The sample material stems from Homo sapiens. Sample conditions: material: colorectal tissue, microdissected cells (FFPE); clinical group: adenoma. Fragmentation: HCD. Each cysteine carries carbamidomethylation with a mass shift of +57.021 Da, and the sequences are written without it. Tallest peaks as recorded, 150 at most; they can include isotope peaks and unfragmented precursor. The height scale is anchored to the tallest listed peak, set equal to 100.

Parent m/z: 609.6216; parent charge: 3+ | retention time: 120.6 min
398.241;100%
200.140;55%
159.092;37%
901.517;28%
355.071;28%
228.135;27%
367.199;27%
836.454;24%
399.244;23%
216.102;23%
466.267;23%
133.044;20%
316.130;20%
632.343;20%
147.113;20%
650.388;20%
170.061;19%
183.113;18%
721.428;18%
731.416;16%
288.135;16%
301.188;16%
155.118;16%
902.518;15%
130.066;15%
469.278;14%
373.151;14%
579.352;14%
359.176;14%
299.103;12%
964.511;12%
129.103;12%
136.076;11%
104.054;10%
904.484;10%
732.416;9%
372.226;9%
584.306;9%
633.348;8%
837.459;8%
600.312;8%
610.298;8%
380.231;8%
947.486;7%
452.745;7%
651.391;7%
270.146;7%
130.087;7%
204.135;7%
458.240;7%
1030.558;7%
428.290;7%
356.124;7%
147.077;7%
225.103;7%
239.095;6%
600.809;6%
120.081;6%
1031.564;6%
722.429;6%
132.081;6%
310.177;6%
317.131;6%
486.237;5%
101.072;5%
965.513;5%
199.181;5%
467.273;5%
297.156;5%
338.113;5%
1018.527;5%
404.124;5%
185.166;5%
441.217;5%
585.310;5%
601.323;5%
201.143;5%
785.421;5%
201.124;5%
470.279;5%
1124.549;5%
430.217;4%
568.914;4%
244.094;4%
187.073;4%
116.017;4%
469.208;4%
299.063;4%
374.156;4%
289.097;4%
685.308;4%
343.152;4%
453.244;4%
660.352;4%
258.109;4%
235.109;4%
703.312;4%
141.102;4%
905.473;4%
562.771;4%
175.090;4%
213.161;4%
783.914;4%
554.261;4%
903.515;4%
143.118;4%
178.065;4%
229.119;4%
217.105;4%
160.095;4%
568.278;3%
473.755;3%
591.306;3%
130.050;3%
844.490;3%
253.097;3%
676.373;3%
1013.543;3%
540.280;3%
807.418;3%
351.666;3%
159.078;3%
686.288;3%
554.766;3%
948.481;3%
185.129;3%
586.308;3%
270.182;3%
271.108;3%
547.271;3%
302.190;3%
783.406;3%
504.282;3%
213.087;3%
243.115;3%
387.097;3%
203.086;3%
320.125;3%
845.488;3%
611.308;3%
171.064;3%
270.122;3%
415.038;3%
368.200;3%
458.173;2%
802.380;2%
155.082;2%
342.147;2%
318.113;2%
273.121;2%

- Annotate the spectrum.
  * 147.113 = y_1 +K
* 310.177 = y_2 +Y
* 367.199 = y_3 +G
* 466.267 = y_4 +V
* 579.352 = y_5 +I
* 650.388 = y_6 +A
* 721.428 = y_7 +A
* 836.454 = y_8 +D
* 964.511 = y_9 +Q
* 1124.549 = y_10 +C
* 562.771 = y_10++
* 228.135 = b_2 +NL
* 359.176 = b_3 +M
* 430.217 = b_4 +A
* 703.312 = b_7 +DGT
* 129.103 = y_1-H2O
* 130.087 = y_1-NH3
* 147.077 = y_2-NH3++
* 947.486 = y_9-NH3
* 473.755 = y_9-H2O++
* 554.261 = y_10-NH3++
* 342.147 = b_3-NH3
* 686.288 = b_7-NH3
* 200.140 = a_2
* 244.094 = int. ADG
* 258.109 = int. DAA
* 270.182 = int. IVG
* 318.113 = int. MAD
* 404.124 = int. CQD
* 101.072 = imm Q
* 104.054 = imm M
* 133.044 = imm C(cam)
* 136.076 = imm Y
* 201.143 = a_2 13C
* 368.200 = y_3 13C
* 467.273 = y_4 13C
* 554.766 = y_10-NH3++ 13C
* 651.391 = y_6 13C
* 722.429 = y_7 13C
* 837.459 = y_8 13C
* 948.481 = y_9-NH3 13C
* 965.513 = y_9 13C

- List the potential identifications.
  1. NLMADGTCQDAAIVGYK, probability 99%
Likely co-fragmented peptide: WEGLVYAPPGK/2 at m/z 608.82, with y_2 204.135, y_3 301.188, b_2 316.130, b_3 373.151, y_4 398.241, y_5 469.278, b_4 486.237, y_6 632.343, y_7 731.416, y_8 844.490, y_9 901.517, y_10 1030.558